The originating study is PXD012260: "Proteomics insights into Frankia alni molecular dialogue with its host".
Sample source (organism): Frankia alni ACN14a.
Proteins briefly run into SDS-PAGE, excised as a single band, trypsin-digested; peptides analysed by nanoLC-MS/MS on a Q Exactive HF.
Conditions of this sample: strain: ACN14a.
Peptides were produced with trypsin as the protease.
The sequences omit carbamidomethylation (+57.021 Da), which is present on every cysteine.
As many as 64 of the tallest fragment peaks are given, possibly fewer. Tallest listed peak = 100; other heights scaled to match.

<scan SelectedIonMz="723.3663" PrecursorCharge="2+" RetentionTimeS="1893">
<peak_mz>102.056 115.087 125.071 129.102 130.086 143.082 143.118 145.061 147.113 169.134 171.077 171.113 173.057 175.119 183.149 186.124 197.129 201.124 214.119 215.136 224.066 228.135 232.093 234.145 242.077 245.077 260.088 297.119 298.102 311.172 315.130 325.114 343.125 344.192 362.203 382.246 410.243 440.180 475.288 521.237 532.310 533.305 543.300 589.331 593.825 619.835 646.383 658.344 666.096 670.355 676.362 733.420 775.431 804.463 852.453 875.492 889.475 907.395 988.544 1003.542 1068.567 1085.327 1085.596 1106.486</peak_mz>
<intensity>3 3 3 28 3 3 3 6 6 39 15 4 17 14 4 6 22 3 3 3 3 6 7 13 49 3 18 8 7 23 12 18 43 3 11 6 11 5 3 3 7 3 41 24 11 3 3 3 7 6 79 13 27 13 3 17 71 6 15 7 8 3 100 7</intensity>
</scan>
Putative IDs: {"DGSTPVNVSGGLQSK": "99%"}
Modified residues: none | Molecular formula: C59H100N18O24 | Precursor mass error: +1.6 ppm | Matched intensity: 78% | Bonds covered: 13 of 14 | Protein's organism: Frankia alni | Residues whose order the peaks leave open: D1-G2
Matched peaks:
129.102 y1-H2O
130.086 y1-NH3
143.118 int(GL-CO)
145.061 a2
147.113 y1
169.134 int(PV-CO)
171.113 int(GL)
173.057 b2
186.124 int(VN-CO)
197.129 int(PV)
214.119 int(VN)
228.135 int(GGL)
232.093 a3
234.145 y2
242.077 b3-H2O
260.088 b3
311.172 int(PVN)
343.125 b4-H2O
344.192 y3-H2O
362.203 y3
410.243 int(PVNV)
440.180 b5-H2O
475.288 y4
532.310 y5
543.300 y11++
589.331 y6
593.825 y12++
676.362 y7
775.431 y8
889.475 y9
988.544 y10
1068.567 y11-NH3
1085.596 y11